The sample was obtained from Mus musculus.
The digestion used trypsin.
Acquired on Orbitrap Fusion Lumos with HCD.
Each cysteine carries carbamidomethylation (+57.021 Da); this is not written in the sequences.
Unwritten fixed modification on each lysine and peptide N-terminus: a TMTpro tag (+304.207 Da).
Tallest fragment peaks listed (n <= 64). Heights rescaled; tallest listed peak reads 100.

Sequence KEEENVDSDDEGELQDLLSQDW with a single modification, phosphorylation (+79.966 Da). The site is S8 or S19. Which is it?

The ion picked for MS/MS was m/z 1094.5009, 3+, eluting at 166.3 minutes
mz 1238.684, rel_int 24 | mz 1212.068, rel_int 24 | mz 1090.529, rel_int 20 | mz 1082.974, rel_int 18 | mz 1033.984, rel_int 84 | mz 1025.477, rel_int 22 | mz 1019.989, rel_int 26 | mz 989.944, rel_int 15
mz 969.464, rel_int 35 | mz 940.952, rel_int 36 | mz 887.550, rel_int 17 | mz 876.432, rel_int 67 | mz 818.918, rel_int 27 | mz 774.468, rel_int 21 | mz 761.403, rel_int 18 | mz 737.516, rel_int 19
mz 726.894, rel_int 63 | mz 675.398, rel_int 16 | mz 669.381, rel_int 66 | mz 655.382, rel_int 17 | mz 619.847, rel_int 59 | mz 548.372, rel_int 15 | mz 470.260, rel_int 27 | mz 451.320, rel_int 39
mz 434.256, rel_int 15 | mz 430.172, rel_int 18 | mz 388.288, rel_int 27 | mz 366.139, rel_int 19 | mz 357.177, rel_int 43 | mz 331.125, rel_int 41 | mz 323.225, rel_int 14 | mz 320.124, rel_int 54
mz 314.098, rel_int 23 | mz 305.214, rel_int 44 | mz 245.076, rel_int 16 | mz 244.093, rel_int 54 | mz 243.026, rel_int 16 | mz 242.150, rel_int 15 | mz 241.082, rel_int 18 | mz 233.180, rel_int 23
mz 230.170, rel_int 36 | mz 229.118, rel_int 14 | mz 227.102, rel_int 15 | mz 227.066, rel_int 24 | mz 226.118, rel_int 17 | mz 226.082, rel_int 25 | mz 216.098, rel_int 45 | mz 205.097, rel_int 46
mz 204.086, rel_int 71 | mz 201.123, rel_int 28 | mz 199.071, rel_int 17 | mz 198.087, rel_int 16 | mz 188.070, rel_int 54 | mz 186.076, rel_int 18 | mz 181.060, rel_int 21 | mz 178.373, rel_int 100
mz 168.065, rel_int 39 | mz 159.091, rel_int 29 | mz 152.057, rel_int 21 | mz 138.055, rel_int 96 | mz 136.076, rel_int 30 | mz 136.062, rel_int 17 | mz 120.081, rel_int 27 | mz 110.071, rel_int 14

The observation of b11(2+) at 989.944 and b13(2+) at 1082.974 is consistent with S8 and inconsistent with S19. Localized to S8: KEEENVDS(+79.97)DDEGELQDLLSQDW.

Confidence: 0.99
Assignments: 159.091 is imm(W), 205.097 is y1, 305.214 is intact tag, 320.124 is y2, 331.125 is internal SQD, 357.177 is internal LQD, 430.172 is y3-H2O, 470.260 is internal LQDL, 619.847 is b5(2+), 669.381 is b6(2+), 726.894 is b7(2+), 737.516 is b1, 761.403 is b8-H3PO4(2+), 818.918 is b9-H3PO4(2+), 876.432 is b10-H3PO4(2+), 940.952 is b11-H3PO4(2+), 969.464 is b12-H3PO4(2+), 989.944 is b11(2+), 1033.984 is b13-H3PO4(2+), 1082.974 is b13(2+), 1090.529 is b14-H3PO4(2+), 1212.068 is b16-H3PO4(2+), 1238.684 is b5